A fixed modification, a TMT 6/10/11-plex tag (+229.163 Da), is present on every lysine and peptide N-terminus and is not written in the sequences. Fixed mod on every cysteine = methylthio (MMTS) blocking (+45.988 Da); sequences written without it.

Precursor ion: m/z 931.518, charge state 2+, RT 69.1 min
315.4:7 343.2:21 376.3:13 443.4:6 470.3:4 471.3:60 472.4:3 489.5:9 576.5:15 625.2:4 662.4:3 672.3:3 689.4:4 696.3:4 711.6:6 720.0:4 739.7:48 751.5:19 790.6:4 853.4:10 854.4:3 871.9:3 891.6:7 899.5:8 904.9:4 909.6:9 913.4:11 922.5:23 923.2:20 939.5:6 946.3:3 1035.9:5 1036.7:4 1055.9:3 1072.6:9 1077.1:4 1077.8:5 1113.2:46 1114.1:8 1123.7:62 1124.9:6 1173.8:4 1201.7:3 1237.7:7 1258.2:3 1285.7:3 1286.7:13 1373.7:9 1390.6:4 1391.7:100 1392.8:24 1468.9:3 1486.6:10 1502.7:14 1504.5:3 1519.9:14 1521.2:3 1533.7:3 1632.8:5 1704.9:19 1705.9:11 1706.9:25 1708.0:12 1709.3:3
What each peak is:
mz,ion
376.3,y1 +K
489.5,y2 +L
576.5,y3 +S
689.4,y4 +L
790.6,y5 +T
939.5,y6 +C
470.3,y6++
1123.7,y8 +PS
1237.7,y9 +N
1391.7,y11 +PG
696.3,y11++
1519.9,y12 +Q
343.2,b1 +I
471.3,b2 +Q
625.2,b4 +PG
739.7,b5 +N
1072.6,b8 +PSC
1173.8,b9 +T
1286.7,b10 +L
1373.7,b11 +S
1486.6,b12 +L
1502.7,y12-NH3
751.5,y12-H2O++
1468.9,b12-H2O
315.4,a1
443.4,a2
711.6,a5
1392.8,y11 iso1
First choice: IQPGNPSCTLSLK [99%]
PTMs: only the fixed ones
Chemical formula: C75[13C]8H142N18[15N]2O23S2
Calculated mass: 1861.0207 Da
Bonds covered: 10 of 12

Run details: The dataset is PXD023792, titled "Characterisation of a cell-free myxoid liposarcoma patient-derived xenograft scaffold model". The sample under study is from Homo sapiens. The sample: material: decellularised tumour scaffold; clinical group: myxoid liposarcoma. Digest: trypsin. Spectra from Orbitrap Fusion, fragmentation method CID. Expect fragment mass errors of up to 0.5 m/z.